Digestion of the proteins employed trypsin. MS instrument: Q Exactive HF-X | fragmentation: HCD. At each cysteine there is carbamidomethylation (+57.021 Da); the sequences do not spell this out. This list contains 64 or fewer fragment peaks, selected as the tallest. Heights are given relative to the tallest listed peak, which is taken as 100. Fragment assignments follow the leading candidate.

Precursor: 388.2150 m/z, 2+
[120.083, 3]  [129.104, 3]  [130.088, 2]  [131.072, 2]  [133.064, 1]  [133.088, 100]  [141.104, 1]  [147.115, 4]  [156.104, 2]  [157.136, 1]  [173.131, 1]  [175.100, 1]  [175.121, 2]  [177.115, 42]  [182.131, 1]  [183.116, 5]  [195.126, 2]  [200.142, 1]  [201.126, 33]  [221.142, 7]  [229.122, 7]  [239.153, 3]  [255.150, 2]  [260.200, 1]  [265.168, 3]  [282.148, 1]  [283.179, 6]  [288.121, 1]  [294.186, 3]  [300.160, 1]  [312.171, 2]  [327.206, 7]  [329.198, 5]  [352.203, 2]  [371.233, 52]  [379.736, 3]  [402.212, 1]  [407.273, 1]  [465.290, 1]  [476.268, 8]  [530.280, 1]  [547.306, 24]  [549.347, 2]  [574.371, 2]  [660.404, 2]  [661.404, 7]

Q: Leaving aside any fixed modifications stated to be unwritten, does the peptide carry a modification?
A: None to report.

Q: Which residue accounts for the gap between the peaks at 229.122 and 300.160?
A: The gap comes to 71.038. The residue that fits is alanine (A), residue mass 71.037.

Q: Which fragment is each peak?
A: a2 (201.126), y5 (547.306), y4 (476.268), b2 (229.122), y3 (329.198), imm. F (120.083), y3-NH3 (312.171), y1 (175.121), y2-NH3 (255.150), b3-H2O (282.148), b3 (300.160), y5-NH3 (530.280)

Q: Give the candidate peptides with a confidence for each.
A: DIAFGPR - very high

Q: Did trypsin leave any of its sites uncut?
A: Count: 0.

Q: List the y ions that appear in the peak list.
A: y1, y3, y4 and y5.

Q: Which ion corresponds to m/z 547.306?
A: The ion at m/z 547.306 is y5, corresponding to the last 5 residues (AFGPR), charge 1+.